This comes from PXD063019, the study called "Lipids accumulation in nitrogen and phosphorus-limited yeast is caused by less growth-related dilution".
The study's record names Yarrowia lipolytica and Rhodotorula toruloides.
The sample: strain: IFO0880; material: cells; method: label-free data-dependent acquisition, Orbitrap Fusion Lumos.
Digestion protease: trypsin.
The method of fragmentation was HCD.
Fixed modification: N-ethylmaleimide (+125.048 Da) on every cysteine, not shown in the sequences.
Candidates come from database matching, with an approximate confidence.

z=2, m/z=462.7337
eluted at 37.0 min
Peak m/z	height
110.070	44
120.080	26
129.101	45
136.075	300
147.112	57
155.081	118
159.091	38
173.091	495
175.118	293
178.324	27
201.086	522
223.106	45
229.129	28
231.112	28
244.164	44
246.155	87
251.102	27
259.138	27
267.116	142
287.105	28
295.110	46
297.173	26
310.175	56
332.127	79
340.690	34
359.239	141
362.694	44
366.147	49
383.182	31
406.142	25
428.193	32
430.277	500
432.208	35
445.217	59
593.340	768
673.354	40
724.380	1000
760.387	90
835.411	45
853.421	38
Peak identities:
* 175.118 = y1
* 246.155 = y2
* 359.239 = y3
* 430.277 = y4
* 593.340 = y5
* 297.173 = y5^2
* 724.380 = y6
* 362.694 = y6^2
* 853.421 = y7
* 201.086 = b2
* 332.127 = b3
* 229.129 = y2-17
* 835.411 = y7-18
* 173.091 = a2
* 267.116 = int MY-28
* 295.110 = int MY
* 366.147 = int MYA
* 136.075 = immonium Y
Peptide matches: {"AEMYAIAR": "99%"}
Modified residues: none
Formula: C40H65N11O12S
Theoretical neutral mass: 923.4535 Da
Explained intensity: 83%
Cleavages seen: 7 of 7
Protein match: ribonuclease H (RHTO0S_07e09054g, A0A061B8E0)
Protein positions: 166-173
Protein's organism: Rhodotorula toruloides
Measured neutral mass: 923.453 Da
Order not fixed by the main ion series: none